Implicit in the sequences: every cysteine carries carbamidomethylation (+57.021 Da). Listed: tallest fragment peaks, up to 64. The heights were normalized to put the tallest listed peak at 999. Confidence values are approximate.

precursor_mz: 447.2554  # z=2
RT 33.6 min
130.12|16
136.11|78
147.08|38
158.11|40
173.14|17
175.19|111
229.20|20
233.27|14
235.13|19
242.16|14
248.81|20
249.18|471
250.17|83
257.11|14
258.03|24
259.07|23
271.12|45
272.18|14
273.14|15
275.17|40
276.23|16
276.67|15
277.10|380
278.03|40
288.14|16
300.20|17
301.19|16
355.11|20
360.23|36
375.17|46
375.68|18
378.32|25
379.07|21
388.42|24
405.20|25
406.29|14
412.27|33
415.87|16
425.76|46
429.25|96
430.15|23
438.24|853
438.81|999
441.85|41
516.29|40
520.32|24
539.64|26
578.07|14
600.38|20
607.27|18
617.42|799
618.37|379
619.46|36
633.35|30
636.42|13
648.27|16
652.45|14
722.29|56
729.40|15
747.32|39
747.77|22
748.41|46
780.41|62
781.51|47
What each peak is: 147.08 [y1]; 275.17 [y2]; 516.29 [y4]; 617.42 [y5]; 780.41 [y6]; 277.10 [b2]; 378.32 [b3]; 747.32 [b6]; 258.03 [y2-NH3]; 600.38 [y5-NH3]; 360.23 [b3-H2O]; 249.18 [a2]; 438.24 [prec-H2O(2+)]; 136.11 [Y immonium]; 618.37 [y5+i]
Hits:
1) LYTQLQK (confidence 99%)
Elemental formula: C41H68N10O12 | Precursor error: -6.2 ppm | Share of listed intensity explained: 58% | Backbone bonds with an ion: 5 of 6 | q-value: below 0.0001 | Protein match: Uncharacterized protein (AB1Y20_020161, A0AB34JSS5) | Measured neutral mass: 892.496 Da | Residues whose order the peaks leave open: Q4-L5

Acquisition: The material is from Prymnesium parvum. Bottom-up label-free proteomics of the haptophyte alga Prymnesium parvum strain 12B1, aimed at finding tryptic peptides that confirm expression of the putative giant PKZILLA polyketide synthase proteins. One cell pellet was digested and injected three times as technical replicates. Experimental condition: strain: 12B1; material: lyophilized cell pellet; extract: tryptic peptides (urea/SDS lysate). Enzyme: trypsin. The instrument in this experiment was Orbitrap Fusion; ions were fragmented by CID. Expect fragment mass errors of up to 0.5 m/z.